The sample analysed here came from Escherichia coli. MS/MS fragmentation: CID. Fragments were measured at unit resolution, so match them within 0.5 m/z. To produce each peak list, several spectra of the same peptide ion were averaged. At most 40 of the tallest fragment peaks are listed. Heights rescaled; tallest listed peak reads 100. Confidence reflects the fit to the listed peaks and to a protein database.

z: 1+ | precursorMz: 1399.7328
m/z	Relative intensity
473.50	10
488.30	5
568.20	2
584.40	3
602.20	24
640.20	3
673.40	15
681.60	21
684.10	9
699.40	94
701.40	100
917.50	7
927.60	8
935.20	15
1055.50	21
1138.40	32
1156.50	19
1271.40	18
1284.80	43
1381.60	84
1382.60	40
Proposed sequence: DIHVHVPEGATPK (prob. 99%)
Theoretical neutral mass: 1398.7256 Da; Intensity explained: 78%; Cleavages seen: 5 of 12; Organism: Escherichia coli; Order not fixed by the main ion series: I2-V6, P7-E8, G9-A10, P12-K13
Matched peaks: 701.40 [b6]; 699.40 [y7]; 1381.60 [precursor-H2O]; 1284.80 [y12]; 1138.40 [b11-H2O]; 602.20 [y6 or b5]; 1055.50 [b10]; 1156.50 [b11]; 673.40 [a6]; 473.50 [y5]; 927.60 [b8]